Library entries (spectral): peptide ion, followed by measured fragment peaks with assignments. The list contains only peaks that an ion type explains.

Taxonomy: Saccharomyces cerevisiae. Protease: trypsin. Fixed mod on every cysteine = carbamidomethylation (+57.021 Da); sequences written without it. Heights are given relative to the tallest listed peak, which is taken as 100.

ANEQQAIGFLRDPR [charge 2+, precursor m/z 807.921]
#1 158.092,2 "a2+"
#2 175.119,16 "y1+"
#3 186.087,2 "b2+"
#4 254.161,3 "y2-H2O+"
#5 255.145,6 "y2-NH3+"
#6 272.172,100 "y2+"
#7 315.132,2 "b3+"
#8 443.192,1 "b4+"
#9 571.245,1 "b5+"
#10 625.258,2 "b6-NH3+"
#11 642.281,1 "b6+"
#12 843.447,3 "y7-NH3+"
#13 1027.561,1 "y9-NH3+"
#14 1228.641,4 "b11+"
#15 1326.643,2 "b12-NH3+"
#16 1343.668,80 "b12+"
Assignment confidence: 0.99

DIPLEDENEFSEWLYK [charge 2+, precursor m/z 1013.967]
#1 159.091,34 "W immonium"
#2 201.123,98 "a2+"
#3 229.118,22 "b2+"
#4 310.176,100 "y2+"
#5 326.172,24 "b3+"
#6 340.187,72 "internal PLE"
#7 423.260,46 "y3+"
#8 455.215,65 "internal PLED"
#9 516.248,17 "internal SEWL"
#10 609.341,40 "y4+"
#11 738.387,19 "y5+"
#12 825.411,45 "y6+"
#13 891.383,15 "y14-NH3++"
#14 972.486,20 "y7+"
#15 1215.559,21 "y9+"
#16 1216.567,26 "y9+ iso1"
#17 1459.625,31 "y11+"
#18 1571.649,18 "y12-NH3+"
#19 1588.669,33 "y12+"
#20 1589.682,46 "y12+ iso1"
Assignment confidence: 0.99

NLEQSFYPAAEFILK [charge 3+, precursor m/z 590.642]
#1 147.112,12 "y1+"
#2 169.097,13 "internal PA"
#3 200.139,27 "a2+"
#4 228.134,24 "b2+"
#5 260.197,14 "y2+"
#6 277.118,9 "internal EF"
#7 348.153,16 "internal AEF"
#8 444.764,52 "y8++"
#9 461.239,10 "internal AEFI"
#10 516.247,21 "internal PAAEF"
#11 554.261,17 "b5-H2O+"
#12 572.272,15 "b5+"
#13 629.330,25 "internal PAAEFI"
#14 649.397,13 "y5+"
#15 720.427,35 "y6+"
#16 791.467,47 "y7+"
#17 865.389,12 "b7-NH3+"
#18 888.519,100 "y8+"
Assignment confidence: 0.99